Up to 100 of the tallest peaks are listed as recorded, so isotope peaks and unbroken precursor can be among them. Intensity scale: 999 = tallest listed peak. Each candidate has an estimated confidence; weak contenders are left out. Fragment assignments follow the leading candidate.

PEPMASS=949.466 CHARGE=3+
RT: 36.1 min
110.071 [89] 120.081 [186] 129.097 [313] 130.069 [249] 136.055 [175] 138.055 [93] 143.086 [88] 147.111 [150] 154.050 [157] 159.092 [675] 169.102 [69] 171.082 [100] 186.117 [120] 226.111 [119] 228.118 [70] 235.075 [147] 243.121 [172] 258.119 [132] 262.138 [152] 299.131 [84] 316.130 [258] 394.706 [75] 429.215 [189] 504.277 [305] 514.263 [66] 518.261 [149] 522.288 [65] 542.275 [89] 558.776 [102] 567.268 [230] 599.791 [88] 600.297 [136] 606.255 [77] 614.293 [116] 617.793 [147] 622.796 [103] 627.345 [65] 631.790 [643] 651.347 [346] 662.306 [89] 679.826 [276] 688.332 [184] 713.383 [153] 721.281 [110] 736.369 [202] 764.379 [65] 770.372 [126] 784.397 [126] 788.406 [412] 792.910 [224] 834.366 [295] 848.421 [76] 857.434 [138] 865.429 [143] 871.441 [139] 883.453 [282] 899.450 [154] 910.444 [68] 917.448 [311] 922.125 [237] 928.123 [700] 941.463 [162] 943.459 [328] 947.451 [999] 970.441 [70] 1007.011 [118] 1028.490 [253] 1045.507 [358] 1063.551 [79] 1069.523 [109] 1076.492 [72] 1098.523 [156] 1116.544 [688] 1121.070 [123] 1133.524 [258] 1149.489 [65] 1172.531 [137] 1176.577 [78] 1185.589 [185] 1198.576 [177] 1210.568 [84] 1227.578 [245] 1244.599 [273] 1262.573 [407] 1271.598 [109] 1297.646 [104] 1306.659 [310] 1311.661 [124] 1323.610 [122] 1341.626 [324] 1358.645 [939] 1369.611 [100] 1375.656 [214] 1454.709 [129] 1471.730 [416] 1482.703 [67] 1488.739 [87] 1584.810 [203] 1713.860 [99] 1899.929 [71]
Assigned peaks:
y1	147.11
y2	262.14
y4	504.28
y5	651.35
y6	788.41
y6^2	394.71
y7	917.45
y8	1045.51
y9	1116.54
y9^2	558.78
y10	1244.60
y11	1358.65
y11^2	679.83
y12	1471.73
y12^2	736.37
y13	1584.81
y13^2	792.91
y14	1713.86
y14^2	857.43
y15	1899.93
y16^2	1007.01
y17^2	1063.55
y18^2	1121.07
y19^2	1185.59
y22^2	1306.66
y22^3	871.44
b2	235.08
b6	606.26
b7	721.28
b8	834.37
b9	947.45
b10	1133.52
b10^2	567.27
b11	1262.57
b11^2	631.79
b12	1375.66
b12^2	688.33
b13	1488.74
b19^2	1098.52
y10-NH3	1227.58
y10-NH3^2	614.29
y11-NH3	1341.63
y12-NH3	1454.71
y13-NH3^2	784.40
y14-H2O^2	848.42
y15-H2O^2	941.46
y19-H2O^2	1176.58
y22-H2O^2	1297.65
b8-CH4SO	770.37
b9-CH4SO	883.45
b11-CH4SO	1198.58
b12-CH4SO	1311.66
prec-H2O^3	943.46
int. WE	316.13
int. IWE	429.22
imm(H)	110.07
imm(F)	120.08
imm(W)	159.09
Peptide matches:
* SM(ox)GGKEDLIWELLNQAQEHFGK(cam)DK, probability 70%

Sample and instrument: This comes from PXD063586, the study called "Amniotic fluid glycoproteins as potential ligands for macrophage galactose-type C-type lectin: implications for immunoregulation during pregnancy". The sample was sourced from Homo sapiens. Lectin (MGL, WFL, VVL) pull-down from amniotic fluid; TCEP reduction, MMTS alkylation, trypsin digestion; Evosep One with PepSep C18 column (44 or 88 min gradient); Orbitrap Exploris 480, positive mode, DDA top 40, HCD. The sample: material: amniotic fluid. Protease used: trypsin. Spectra from Orbitrap Exploris 480.